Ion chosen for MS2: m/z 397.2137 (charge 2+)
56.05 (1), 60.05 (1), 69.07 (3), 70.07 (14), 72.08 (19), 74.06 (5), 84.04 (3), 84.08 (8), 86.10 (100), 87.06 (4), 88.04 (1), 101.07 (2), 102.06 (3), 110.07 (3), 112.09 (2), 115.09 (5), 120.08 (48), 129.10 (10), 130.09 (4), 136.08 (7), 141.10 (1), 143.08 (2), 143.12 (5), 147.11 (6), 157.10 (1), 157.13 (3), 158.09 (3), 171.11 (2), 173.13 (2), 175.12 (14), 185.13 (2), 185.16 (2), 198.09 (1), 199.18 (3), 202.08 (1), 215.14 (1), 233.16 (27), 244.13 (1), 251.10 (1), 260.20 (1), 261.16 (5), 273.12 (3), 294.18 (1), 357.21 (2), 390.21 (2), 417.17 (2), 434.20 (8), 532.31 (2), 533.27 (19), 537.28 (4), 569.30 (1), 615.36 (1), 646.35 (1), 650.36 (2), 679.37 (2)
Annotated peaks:
175.12: y1 +R
434.20: y4 +GSD
533.27: y5 +V
646.35: y6 +I
261.16: b2 +FI
158.09: y1-NH3
273.12: y2-NH3
417.17: y4-NH3
233.16: a2
129.10: internal VG-CO
157.10: internal VG
244.13: internal VGS
357.21: internal IVGS
60.05: immonium S
72.08: immonium V
86.10: immonium L/I
88.04: immonium D
112.09: immonium R-NH3
120.08: immonium F
Putative peptide: FIVGSDR
Confidence: 95%
Other possibilities: -
Modifications: none
Molecular formula: C35H56N10O11
Calculated monoisotopic mass: 792.4130 Da
Precursor error: -0.2 ppm
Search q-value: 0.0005
Protein match: LRP chaperone MESD (MESD, Q14696)
Protein's organism: Homo sapiens
Measured neutral mass: 792.413 Da

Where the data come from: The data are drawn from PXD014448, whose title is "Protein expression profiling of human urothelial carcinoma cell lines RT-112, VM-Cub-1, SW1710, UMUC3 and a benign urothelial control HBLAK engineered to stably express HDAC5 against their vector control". Sample: Homo sapiens. Recorded for this sample: strain: VM-CUB-1; material: cultured cells; genotype: empty vector control; health: urothelial carcinoma; medium: DMEM GlutaMAX with 10% fetal calf serum. Proteins were digested with trypsin. Instrument = Q Exactive; fragmentation = HCD.